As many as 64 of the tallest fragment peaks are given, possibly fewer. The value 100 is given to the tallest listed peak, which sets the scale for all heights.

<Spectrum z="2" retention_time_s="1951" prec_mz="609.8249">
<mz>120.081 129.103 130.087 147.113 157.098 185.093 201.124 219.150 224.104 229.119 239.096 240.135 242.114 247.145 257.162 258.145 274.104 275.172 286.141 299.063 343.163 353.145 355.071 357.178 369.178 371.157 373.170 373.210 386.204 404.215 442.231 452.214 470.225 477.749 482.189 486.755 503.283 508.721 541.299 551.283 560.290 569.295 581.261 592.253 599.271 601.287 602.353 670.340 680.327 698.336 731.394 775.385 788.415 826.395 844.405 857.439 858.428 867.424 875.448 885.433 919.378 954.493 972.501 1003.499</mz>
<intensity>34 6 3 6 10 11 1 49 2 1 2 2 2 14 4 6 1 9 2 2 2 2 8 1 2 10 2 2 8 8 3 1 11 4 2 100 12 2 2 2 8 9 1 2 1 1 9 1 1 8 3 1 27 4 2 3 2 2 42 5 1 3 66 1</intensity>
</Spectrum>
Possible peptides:
- VFPSGEVVEQK - confident
Mods: none; Precursor mass error: +5.0 ppm; Matched intensity: 88%; Backbone bonds with an ion: 10 of 10; Neutral mass: 1217.635 Da; Residues the ladder does not order: none
Assignments: 120.081 = imm. F; 129.103 = y1-H2O; 130.087 = y1-NH3; 147.113 = y1; 157.098 = PS-CO internal; 185.093 = PS internal; 201.124 = EV-CO internal; 219.150 = a2; 224.104 = PSG-H2O internal; 229.119 = EV internal; 242.114 = PSG internal; 247.145 = b2; 257.162 = y2-H2O; 258.145 = y2-NH3; 274.104 = SGE internal; 275.172 = y2; 286.141 = GEV internal; 357.178 = VEQ internal; 371.157 = PSGE internal; 373.170 = SGEV internal; 386.204 = y3-H2O; 404.215 = y3; 470.225 = PSGEV internal; 477.749 = y9-H2O^2; 486.755 = y9^2; 503.283 = y4; 551.283 = y10-H2O^2; 560.290 = y10^2; 569.295 = PSGEVV internal; 602.353 = y5; 731.394 = y6; 788.415 = y7; 857.439 = y8-H2O; 858.428 = y8-NH3; 875.448 = y8; 954.493 = y9-H2O; 972.501 = y9

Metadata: The origin of the sample is Homo sapiens. The fragments were produced by HCD.